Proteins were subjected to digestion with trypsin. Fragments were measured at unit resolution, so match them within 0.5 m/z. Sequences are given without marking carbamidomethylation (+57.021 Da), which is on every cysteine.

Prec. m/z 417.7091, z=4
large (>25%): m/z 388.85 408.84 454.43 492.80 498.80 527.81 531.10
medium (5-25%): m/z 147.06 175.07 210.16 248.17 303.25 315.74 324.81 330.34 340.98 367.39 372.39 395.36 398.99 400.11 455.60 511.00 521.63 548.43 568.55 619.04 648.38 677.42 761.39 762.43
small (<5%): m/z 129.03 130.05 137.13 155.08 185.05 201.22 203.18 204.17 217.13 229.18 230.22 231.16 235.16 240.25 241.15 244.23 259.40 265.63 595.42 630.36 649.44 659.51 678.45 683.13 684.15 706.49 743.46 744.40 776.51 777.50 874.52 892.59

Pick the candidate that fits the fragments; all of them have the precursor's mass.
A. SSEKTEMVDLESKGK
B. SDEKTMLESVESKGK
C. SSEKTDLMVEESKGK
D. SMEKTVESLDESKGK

It's C: SSEKTDLMVEESKGK.

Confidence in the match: almost certain
Peak identities: y(4)++ 210.16 | y(5) 548.43 | y(6) 677.42 | y(7) 776.51 | y(7)++ 388.85 | y(8)++ 454.43 | y(8)+++ 303.25 | y(9)++ 511.00 | y(10)++ 568.55 | y(11)++ 619.04 | y(12)++ 683.13 | y(13)+++ 498.80 | y(14)+++ 527.81 | b(2) 175.07 | b(6) 648.38 | b(6)++ 324.81 | b(8) 892.59 | b(6)-H2O 630.36 | b(7)-H2O 743.46 | b(7)-H2O++ 372.39 | b(7) or b(14)++ 761.39 | b(6) isotope 649.44 | y(6) isotope 678.45